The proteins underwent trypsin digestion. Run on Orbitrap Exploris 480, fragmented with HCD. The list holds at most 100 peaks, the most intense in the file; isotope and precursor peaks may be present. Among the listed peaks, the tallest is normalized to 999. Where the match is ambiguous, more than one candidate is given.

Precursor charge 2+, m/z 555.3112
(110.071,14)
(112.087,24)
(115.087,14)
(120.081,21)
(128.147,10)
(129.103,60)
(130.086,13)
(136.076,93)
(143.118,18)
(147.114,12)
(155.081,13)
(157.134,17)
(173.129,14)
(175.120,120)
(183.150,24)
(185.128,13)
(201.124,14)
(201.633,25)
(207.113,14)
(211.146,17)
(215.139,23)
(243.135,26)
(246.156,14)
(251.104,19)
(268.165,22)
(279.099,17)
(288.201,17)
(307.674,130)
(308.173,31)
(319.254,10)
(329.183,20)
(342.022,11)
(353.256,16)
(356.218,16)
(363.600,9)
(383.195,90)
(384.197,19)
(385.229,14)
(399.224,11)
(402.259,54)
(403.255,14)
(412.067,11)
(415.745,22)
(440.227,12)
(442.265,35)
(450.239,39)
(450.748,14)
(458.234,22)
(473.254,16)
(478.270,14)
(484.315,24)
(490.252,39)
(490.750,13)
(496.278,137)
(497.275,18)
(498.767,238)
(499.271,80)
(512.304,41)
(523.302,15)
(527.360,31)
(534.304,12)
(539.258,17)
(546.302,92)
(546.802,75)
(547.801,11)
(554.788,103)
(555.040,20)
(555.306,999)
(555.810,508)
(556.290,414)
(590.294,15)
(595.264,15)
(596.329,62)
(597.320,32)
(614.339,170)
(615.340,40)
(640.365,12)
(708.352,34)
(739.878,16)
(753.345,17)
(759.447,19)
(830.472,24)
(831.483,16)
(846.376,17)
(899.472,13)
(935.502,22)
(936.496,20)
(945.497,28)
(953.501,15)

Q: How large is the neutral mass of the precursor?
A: The expression (m/z − 1.00728) × 2 evaluates to 1108.608 Da.

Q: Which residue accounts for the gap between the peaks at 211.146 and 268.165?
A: The difference is 57.019, which corresponds to glycine (G), residue mass 57.021.

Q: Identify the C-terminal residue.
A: R, arginine.

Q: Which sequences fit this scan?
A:
1. LPGLDPDARR (confidence 0.99)

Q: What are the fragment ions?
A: prec++ 555.306 | prec++ isotope 555.810 | y9++ 498.767 | y5 614.339 | b5 496.278 | y5++ 307.674 | y1 175.120 | prec-H2O++ 546.302 | internal PGLD 383.195 | y9++ isotope 499.271 | prec-H2O++ isotope 546.802 | y5-H2O 596.329 | y3 402.259 | y5 isotope 615.340 | y9-NH3++ 490.252 | y8++ 450.239 | b7 708.352 | y5-NH3 597.320 | y5++ isotope 308.173 | imm(R-NH3) 112.087 | a2 183.150 | b9 935.502 | b3 268.165 | b9 isotope 936.496 | internal PGLD isotope 384.197 | b2 211.146 | b5-H2O 478.270 | y3-NH3 385.229 | y8 899.472 | internal PG 155.081 | y9-NH3++ isotope 490.750 | internal PDAR 440.227